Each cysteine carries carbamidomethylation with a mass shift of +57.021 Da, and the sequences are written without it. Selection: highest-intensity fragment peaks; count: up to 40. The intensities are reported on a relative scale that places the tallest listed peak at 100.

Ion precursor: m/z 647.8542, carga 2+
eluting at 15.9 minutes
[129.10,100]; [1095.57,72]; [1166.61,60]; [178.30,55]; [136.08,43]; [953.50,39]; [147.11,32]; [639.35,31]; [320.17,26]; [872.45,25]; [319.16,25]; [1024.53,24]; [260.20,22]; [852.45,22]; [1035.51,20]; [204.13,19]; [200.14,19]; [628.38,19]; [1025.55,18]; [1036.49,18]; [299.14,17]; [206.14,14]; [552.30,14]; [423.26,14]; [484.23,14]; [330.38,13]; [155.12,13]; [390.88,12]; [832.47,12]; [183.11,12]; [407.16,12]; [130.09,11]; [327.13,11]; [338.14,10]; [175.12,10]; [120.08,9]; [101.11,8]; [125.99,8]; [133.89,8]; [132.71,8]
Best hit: KAAATTAQEYLK (confident, 99%)
Molecular formula: C57H95N15O19 | Theoretical neutral mass: 1293.6929 Da | Share of listed intensity explained: 62% | Source protein: Villin-1 (VIL1, P09327) | Organism: Homo sapiens | Order taken from the database: T6-Q8
Assigned peaks:
a1 101.11
y1-18 129.10
y1-17 130.09
imm Y 136.08
y1 147.11
b2-17 183.11
b2 200.14
y2 260.20
y3 423.26
y4 552.30
precursor-17^2 639.35
y7 852.45
b9 872.45
y8 953.50
y9 1024.53
b10 1035.51
y10 1095.57
y11 1166.61

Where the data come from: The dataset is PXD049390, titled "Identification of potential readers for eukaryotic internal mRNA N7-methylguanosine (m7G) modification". organism=Homo sapiens. Cleavage enzyme: trypsin. Source instrument: Orbitrap Fusion Lumos.